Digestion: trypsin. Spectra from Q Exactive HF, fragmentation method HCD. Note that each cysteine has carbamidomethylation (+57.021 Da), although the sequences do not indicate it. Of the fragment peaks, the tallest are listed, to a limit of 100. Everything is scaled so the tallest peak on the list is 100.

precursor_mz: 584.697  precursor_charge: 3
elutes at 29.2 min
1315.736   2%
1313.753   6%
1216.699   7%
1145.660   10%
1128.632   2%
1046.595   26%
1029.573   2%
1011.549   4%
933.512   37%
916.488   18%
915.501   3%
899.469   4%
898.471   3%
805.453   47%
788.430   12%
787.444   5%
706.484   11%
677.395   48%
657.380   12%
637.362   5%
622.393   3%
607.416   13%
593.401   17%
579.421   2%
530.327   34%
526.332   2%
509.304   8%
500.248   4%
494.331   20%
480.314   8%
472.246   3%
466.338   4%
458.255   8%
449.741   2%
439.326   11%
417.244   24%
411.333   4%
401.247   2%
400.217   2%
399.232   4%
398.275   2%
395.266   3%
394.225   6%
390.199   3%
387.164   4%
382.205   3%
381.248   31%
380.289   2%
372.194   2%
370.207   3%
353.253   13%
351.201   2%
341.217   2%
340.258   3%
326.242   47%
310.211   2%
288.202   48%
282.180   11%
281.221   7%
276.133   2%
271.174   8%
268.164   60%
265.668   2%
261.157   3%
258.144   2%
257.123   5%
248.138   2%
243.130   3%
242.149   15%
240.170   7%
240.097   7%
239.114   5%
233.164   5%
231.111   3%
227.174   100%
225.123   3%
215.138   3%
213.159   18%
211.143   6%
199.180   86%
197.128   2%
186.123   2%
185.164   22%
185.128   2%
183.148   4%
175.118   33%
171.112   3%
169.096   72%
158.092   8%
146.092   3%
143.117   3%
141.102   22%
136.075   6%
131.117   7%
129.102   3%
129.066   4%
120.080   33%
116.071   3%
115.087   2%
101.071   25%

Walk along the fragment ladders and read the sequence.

Precursor (3+) at m/z 584.697: neutral mass 1751.069 Da.

Starting from water plus a proton (19.018), the y series reads from the C-terminus:
y1 175.118: +156.100 = R
y2 288.202: +113.084 = L/I
y3 417.244: +129.042 = E
y4 530.327: +113.083 = L/I
y5 677.395: +147.068 = F
y6 805.453: +128.058 = Q
y7 933.512: +128.059 = Q
y8 1046.595: +113.083 = L/I
y9 1145.660: +99.065 = V
y10 1216.699: +71.039 = A
y11 1313.753: +97.054 = P
Delta (MH+ - last y): 438.32 = a gap of unknown composition

b ladder from the N-terminus, baseline proton = 1.007:
b2 227.174: +226.167 = tentatively L/I + L/I
b3 326.242: +99.068 = V
b4 439.326: +113.084 = L/I
b6 607.416: +168.090 = a gap that fits A + P (order open)
b7 706.484: +99.068 = V

Together the steps give <226.167>VLPAVLQQFLELR, with each open stretch written as its mass. Any L could be I.

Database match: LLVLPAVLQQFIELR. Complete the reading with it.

226.167: LL, 226.168 by calculation
The whole peptide comes to 1751.071 Da, against 1751.069 measured.

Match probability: 99%
Peak identities:
y1+ +R: 175.12
y2+ +L: 288.20
y3+ +E: 417.24
y4+ +I: 530.33
y4++: 265.67
y5+ +F: 677.40
y6+ +Q: 805.45
y7+ +Q: 933.51
y8+ +L: 1046.60
y9+ +V: 1145.66
y10+ +A: 1216.70
y11+ +P: 1313.75
y11++: 657.38
y13+++ +VL: 509.30
b2+ +LL: 227.17
b3+ +V: 326.24
b4+ +L: 439.33
b6+ +PA: 607.42
b7+ +V: 706.48
y1-NH3+: 158.09
y2-NH3+: 271.17
y3-H2O+: 399.23
y3-NH3+: 400.22
y6-H2O+: 787.44
y6-NH3+: 788.43
y6-H2O++: 394.23
y7-H2O+: 915.50
y7-NH3+: 916.49
y7-H2O++: 458.26
y8-NH3+: 1029.57
y9-NH3+: 1128.63
a2+: 199.18
a4+: 411.33
a6+: 579.42
PA-CO internal: 141.10
AV-CO internal: 143.12
PA internal: 169.10
AV internal: 171.11
LP-CO internal: 183.15
LV-CO internal: 185.16
LP internal: 211.14
LV internal: 213.16
FI-CO internal: 233.16
LQ internal: 242.15
QF-CO internal: 248.14
QQ internal: 257.12
FI internal: 261.16
PAV internal: 268.16
QF internal: 276.13
LPA internal: 282.18
VLP internal: 310.21
VLQ internal: 341.22
LQQ internal: 370.21
VLPA internal: 381.25
FIE internal: 390.20
PAVLQQ internal: 637.36
immonium Q: 101.07
immonium F: 120.08